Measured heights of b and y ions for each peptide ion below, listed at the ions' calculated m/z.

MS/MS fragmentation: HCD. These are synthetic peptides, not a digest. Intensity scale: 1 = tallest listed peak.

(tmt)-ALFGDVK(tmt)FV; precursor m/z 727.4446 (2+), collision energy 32
301.207 : 0.720 b1
414.291 : 0.630 b2
561.360 : 0.350 b3
595.371 : 0.700 b7^2+
618.381 : 0.060 b4
622.413 : 0.210 y3
668.905 : 0.580 b8^2+
721.481 : 0.810 y4
733.408 : 1.000 b5
832.477 : 0.140 b6
836.508 : 0.070 y5
893.529 : 0.310 y6
1040.598 : 0.320 y7
1153.682 : 0.240 y8

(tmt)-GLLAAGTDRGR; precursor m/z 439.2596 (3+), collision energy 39
175.119 : 0.520 y1
194.624 : 0.600 y3^2+
232.140 : 0.350 y2
252.138 : 0.870 y4^2+
287.192 : 0.260 b1
302.662 : 0.030 y5^2+
331.172 : 0.060 y6^2+
366.691 : 0.100 y7^2+
388.242 : 0.240 y3
400.276 : 0.920 b2
402.210 : 0.130 y8^2+
458.752 : 0.090 y9^2+
503.268 : 0.110 y4
513.360 : 1.000 b3
515.294 : 0.070 y10^2+
542.819 : 0.040 b9^2+
584.397 : 0.770 b4
655.434 : 0.160 b5
661.338 : 0.060 y6
712.456 : 0.180 b6
803.412 : 0.030 y8
928.530 : 0.040 b8

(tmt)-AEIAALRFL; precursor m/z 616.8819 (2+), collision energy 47
132.102 : 0.030 y1
279.170 : 0.140 y2
301.207 : 0.260 b1
402.261 : 0.210 y7^2+
430.250 : 0.780 b2
435.271 : 0.110 y3
477.800 : 0.060 b7^2+
543.334 : 0.640 b3
548.355 : 0.040 y4
614.371 : 1.000 b4
619.393 : 0.050 y5
685.408 : 0.690 b5
690.430 : 0.130 y6
798.492 : 0.120 b6
803.514 : 0.120 y7
932.556 : 0.050 y8

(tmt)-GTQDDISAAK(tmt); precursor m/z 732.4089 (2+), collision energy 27
376.276 : 0.310 y1
388.239 : 0.110 b2
447.313 : 0.170 y2
518.350 : 0.110 y3
605.382 : 0.170 y4
631.325 : 0.760 b4
718.466 : 0.970 y5
746.352 : 1.000 b5
833.493 : 0.680 y6
859.436 : 0.250 b6
1017.505 : 0.140 b8
1076.578 : 0.090 y8
1088.542 : 0.160 b9

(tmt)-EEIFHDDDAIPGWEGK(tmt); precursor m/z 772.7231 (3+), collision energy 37
359.213 : 0.020 b1
376.276 : 0.070 y1
433.297 : 0.270 y2
443.237 : 0.110 b5^2+
451.750 : 0.080 y6^2+
488.255 : 0.110 b2
500.750 : 0.150 b6^2+
558.264 : 0.190 b7^2+
562.340 : 0.180 y3
601.339 : 0.180 b3
615.777 : 1.000 b8^2+
651.296 : 0.290 b9^2+
707.838 : 0.010 b10^2+
748.408 : 0.380 b4
805.441 : 0.150 y5
885.467 : 0.030 b5
902.493 : 0.540 y6
1000.494 : 0.030 b6
1015.577 : 0.010 y7
1115.521 : 0.020 b7
1230.548 : 0.080 b8
1301.585 : 0.060 b9
1414.669 : 0.010 b10

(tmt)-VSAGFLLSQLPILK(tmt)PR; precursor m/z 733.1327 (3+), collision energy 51
175.119 : 0.110 y1
272.172 : 0.170 y2
329.239 : 0.300 b1
416.271 : 0.220 b2
476.829 : 0.030 y6^2+
487.308 : 0.240 b3
544.329 : 1.000 b4
629.430 : 0.030 y3
691.398 : 0.970 b5
742.514 : 0.050 y4
804.482 : 0.340 b6
855.598 : 0.030 y5
917.566 : 0.060 b7
952.651 : 0.190 y6
1004.598 : 0.020 b8
1065.735 : 0.020 y7
1280.825 : 0.020 y9

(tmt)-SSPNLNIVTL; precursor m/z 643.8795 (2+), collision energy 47
132.102 : 0.050 y1
233.150 : 0.130 y2
317.202 : 0.130 b1
404.234 : 0.610 b2
615.330 : 1.000 b4
728.414 : 0.310 b5
842.457 : 0.430 b6
955.541 : 0.020 b7

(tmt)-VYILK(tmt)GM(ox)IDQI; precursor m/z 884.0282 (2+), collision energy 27
329.239 : 0.360 b1
492.302 : 0.180 b2
538.368 : 0.180 b5^2+
566.878 : 0.050 b6^2+
605.386 : 0.160 b3
640.396 : 0.150 b7^2+
696.938 : 0.220 b8^2+
718.470 : 0.100 b4
719.912 : 0.050 y10^2+
754.452 : 1.000 b9^2+
818.481 : 0.430 b10^2+
1049.586 : 0.060 y7
1075.728 : 0.070 b5
1162.670 : 0.040 y8
1275.754 : 0.040 y9
1438.818 : 0.110 y10

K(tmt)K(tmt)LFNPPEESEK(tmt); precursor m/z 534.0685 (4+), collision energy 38
358.265 : 0.080 b2^2+
376.276 : 0.440 y1
396.262 : 0.020 b6^3+
414.807 : 0.200 b3^2+
474.248 : 0.040 y6^2+
488.341 : 0.180 b4^2+
505.318 : 0.130 y2
522.774 : 0.160 y7^2+
545.363 : 1.000 b5^2+
592.350 : 0.210 y3
593.889 : 0.040 b6^2+
721.393 : 0.140 y4
850.436 : 0.080 y5
947.488 : 0.090 y6

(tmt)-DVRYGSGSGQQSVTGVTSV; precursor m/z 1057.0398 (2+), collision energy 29
205.118 : 0.080 y2
306.166 : 0.110 y3
345.197 : 0.390 b1
405.234 : 0.020 y4
444.266 : 0.030 b2
462.256 : 0.020 y5
563.304 : 0.070 y6
600.367 : 0.030 b3
618.812 : 0.030 b10^2+
662.372 : 0.010 y7
682.841 : 0.090 b11^2+
726.357 : 0.260 b12^2+
763.430 : 0.020 b4
775.892 : 0.340 b13^2+
820.451 : 0.030 b5
826.416 : 0.370 b14^2+
854.926 : 0.790 b15^2+
904.460 : 1.000 b16^2+
907.484 : 0.030 b6
954.984 : 0.580 b17^2+
998.500 : 0.240 b18^2+
1051.537 : 0.020 b8
1108.558 : 0.020 b9
1206.596 : 0.020 y13
1236.617 : 0.050 b10
1364.676 : 0.050 b11
1451.708 : 0.030 b12
1550.776 : 0.070 b13
1651.824 : 0.020 b14
1768.882 : 0.060 y18
1807.914 : 0.020 b16

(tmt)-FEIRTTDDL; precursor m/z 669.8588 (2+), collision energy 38
132.102 : 0.050 y1
247.129 : 0.070 y2
377.239 : 0.110 b1
388.237 : 0.120 b4^2+
438.761 : 0.020 b5^2+
489.285 : 0.020 b6^2+
506.281 : 0.370 b2
546.798 : 0.870 b7^2+
604.311 : 1.000 b8^2+
619.365 : 0.200 b3
720.352 : 0.080 y6
833.436 : 0.210 y7
962.479 : 0.080 y8

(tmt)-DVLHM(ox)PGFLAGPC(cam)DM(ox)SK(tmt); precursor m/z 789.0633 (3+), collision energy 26
345.197 : 0.050 b1
347.708 : 0.400 b4^2+
376.276 : 0.100 y1
421.226 : 0.790 b5^2+
443.204 : 0.040 y5^2+
444.266 : 0.050 b2
463.308 : 0.150 y2
469.752 : 0.030 b6^2+
491.730 : 0.700 y6^2+
498.263 : 0.390 b7^2+
520.241 : 0.480 y7^2+
555.760 : 0.190 y8^2+
557.350 : 0.200 b3
571.797 : 1.000 b8^2+
610.343 : 0.170 y3
612.302 : 0.100 y9^2+
628.339 : 0.980 b9^2+
663.858 : 0.860 b10^2+
685.836 : 0.020 y10^2+
692.368 : 0.440 b11^2+
694.409 : 0.440 b4
725.370 : 0.130 y4
762.873 : 0.550 y12^2+
820.910 : 0.040 b13^2+
836.391 : 0.060 y13^2+
841.444 : 0.610 b5
878.423 : 0.070 b14^2+
885.401 : 0.080 y5
904.920 : 0.010 y14^2+
951.941 : 0.020 b15^2+
982.453 : 0.410 y6
995.518 : 0.020 b7
1039.475 : 0.760 y7
1110.512 : 0.500 y8
1142.587 : 0.050 b8
1223.596 : 0.140 y9
1255.671 : 0.060 b9
1326.708 : 0.100 b10
1370.665 : 0.030 y10
1383.729 : 0.080 b11
1427.686 : 0.020 y11
1524.739 : 0.100 y12

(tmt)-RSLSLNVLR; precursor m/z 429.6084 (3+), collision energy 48
175.119 : 1.000 y1
193.639 : 0.320 b1^2+
194.139 : 0.040 y3^2+
237.155 : 0.120 b2^2+
288.203 : 0.210 y2
293.697 : 0.040 b3^2+
337.213 : 0.260 b4^2+
386.271 : 0.060 b1
387.271 : 0.130 y3
393.755 : 0.130 b5^2+
450.777 : 0.310 b6^2+
451.277 : 0.110 y8^2+
473.303 : 0.030 b2
501.314 : 0.230 y4
586.387 : 0.030 b3
614.398 : 0.070 y5
673.419 : 0.090 b4
701.430 : 0.080 y6
786.503 : 0.040 b5
814.515 : 0.030 y7
900.546 : 0.080 b6
901.547 : 0.050 y8